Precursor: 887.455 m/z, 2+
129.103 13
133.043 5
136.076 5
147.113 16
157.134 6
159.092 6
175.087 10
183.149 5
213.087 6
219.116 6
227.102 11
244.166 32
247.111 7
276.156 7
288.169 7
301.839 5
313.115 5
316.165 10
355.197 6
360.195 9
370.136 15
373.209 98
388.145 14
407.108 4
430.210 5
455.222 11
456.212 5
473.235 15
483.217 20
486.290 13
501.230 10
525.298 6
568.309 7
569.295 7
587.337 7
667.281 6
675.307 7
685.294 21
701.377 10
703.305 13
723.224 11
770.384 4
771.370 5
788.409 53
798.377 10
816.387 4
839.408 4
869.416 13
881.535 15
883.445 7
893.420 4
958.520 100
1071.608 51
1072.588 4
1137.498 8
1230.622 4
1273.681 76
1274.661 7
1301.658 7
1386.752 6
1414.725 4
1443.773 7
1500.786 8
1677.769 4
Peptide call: DGTGGIW(ox)IAVSNTLPEK (prob. 90%)
Modifications: oxidation on W7 | Intensity explained: 74% | Protein: Amine oxidase domain-containing protein (SMACR_02507, A0A8S8ZV60) | Location: 214-230
Fragment annotation: y1-H2O = 129.10, y1 = 147.11, immonium W = 159.09, int(PE) = 227.10, y2 = 276.16, int(IW(ox)-CO) = 288.17, b4-H2O = 313.12, int(IW(ox)) = 316.17, y3-H2O = 355.20, b5-H2O = 370.14, y3 = 373.21, b5 = 388.15, int(GGIW(ox)) = 430.21, a6 = 473.24, b6-H2O = 483.22, y4 = 486.29, b6 = 501.23, y5 = 587.34, a7 = 675.31, b7-H2O = 685.29, y6 = 701.38, b7 = 703.31, y7 = 788.41, b8-H2O = 798.38, b8 = 816.39, b9-H2O = 869.42, y9 = 958.52, y10 = 1071.61, y11 = 1273.68, y12 = 1386.75, y13 = 1443.77, y14 = 1500.79

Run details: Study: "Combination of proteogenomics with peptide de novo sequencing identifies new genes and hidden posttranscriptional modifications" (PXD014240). The sample analysed here came from Sordaria macrospora. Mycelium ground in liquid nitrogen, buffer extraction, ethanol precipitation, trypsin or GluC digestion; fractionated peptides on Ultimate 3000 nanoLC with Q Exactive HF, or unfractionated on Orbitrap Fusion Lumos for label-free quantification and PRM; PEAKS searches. Experimental condition: strain: R19027 (wild type); genotype: wild type; genome: PRJNA391581; material: mycelium; time: 7 days; medium: BMM liquid medium; method: trypsin digestion, pH 8. Cleavage enzyme: trypsin.